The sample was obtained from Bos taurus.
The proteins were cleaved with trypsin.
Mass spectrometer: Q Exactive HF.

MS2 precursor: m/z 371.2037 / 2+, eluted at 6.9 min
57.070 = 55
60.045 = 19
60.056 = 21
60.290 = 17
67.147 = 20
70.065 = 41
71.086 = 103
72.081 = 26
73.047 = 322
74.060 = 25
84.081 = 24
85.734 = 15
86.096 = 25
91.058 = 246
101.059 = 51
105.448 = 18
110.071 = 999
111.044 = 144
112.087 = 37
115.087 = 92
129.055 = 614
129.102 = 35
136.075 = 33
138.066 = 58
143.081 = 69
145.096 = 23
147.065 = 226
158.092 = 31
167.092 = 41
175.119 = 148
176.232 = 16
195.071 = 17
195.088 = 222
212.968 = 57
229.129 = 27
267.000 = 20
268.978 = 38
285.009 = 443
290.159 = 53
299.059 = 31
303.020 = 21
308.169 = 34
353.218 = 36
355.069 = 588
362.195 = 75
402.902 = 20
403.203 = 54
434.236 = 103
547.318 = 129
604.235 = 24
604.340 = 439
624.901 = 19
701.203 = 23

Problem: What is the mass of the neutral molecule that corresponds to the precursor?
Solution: 740.393 Da, found by subtracting 1.00728 from the m/z and multiplying the difference by 2.

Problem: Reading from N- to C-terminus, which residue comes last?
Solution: It is arginine (R).

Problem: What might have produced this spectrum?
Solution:
1. HGISTAR (prob. 95%)

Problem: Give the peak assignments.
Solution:
y(1) 175.119
y(4) 434.236
y(5) 547.318
y(6) 604.340
b(2) 195.088
b(3) 308.169
y(1)-NH3 158.092
y(2)-NH3 229.129
b(3)-H2O 290.159
a(2) 167.092
p-H2O(2+) 362.195
Imm-S 60.045
Imm-T 74.060
Imm-L/I 86.096
Imm-H 110.071
Imm-R-NH3 112.087

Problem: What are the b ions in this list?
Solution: b2 and b3.

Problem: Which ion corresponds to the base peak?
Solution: m/z 110.071 is assigned as Imm-H, that is, the immonium ion of histidine.

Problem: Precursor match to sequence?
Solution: We calculate m/z 371.2037, so the error is -0.1 ppm.

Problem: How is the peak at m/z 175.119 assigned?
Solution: For m/z 175.119, the assignment is y(1): the last residue (R), charge 1+.